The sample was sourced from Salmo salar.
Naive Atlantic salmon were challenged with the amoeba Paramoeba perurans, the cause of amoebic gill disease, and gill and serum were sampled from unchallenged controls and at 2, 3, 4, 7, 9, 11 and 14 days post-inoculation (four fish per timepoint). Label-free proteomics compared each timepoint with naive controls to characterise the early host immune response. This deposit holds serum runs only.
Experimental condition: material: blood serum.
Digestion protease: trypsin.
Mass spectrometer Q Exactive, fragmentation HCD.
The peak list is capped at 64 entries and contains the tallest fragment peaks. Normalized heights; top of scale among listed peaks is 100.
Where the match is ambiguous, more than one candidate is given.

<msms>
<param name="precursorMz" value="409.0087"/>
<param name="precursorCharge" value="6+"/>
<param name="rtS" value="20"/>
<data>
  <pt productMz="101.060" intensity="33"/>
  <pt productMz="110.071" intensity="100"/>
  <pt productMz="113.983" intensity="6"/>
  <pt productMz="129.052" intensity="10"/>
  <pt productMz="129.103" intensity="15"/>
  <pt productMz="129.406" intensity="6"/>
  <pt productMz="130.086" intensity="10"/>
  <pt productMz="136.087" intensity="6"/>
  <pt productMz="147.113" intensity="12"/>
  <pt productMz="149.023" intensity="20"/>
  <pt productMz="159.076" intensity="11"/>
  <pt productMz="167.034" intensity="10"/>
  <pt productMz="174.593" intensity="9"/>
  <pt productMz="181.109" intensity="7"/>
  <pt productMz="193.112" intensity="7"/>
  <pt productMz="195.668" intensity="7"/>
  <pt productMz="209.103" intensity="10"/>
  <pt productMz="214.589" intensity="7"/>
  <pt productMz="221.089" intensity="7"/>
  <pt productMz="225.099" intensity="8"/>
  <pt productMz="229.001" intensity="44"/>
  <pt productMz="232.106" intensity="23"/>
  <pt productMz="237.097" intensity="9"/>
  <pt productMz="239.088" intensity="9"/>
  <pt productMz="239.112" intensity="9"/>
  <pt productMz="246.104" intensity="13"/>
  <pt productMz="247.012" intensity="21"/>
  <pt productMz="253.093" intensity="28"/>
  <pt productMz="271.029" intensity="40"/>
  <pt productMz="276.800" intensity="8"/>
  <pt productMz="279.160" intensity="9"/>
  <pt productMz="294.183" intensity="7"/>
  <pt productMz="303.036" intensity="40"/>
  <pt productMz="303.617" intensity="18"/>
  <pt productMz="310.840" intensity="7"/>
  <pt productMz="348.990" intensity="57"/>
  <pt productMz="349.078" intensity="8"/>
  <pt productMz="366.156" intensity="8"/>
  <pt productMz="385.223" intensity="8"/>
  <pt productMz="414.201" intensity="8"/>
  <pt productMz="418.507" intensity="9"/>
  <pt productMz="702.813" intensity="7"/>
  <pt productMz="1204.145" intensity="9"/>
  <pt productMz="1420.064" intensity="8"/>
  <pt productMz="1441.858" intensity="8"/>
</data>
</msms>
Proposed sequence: DHTHDASGAHDHAHDHAHDHTK [tentative, 60%]
Interpreted peaks:
imm(H): 110.071
y(1)-18: 129.103
y(1)-17: 130.086
y(1): 147.113
y(3)(2+): 193.112
a(2): 225.099
b(4)-18(2+): 237.097
b(4)(2+): 246.104
b(2): 253.093
b(5)(2+): 303.617
y(3): 385.223
y(7)-18(2+): 414.201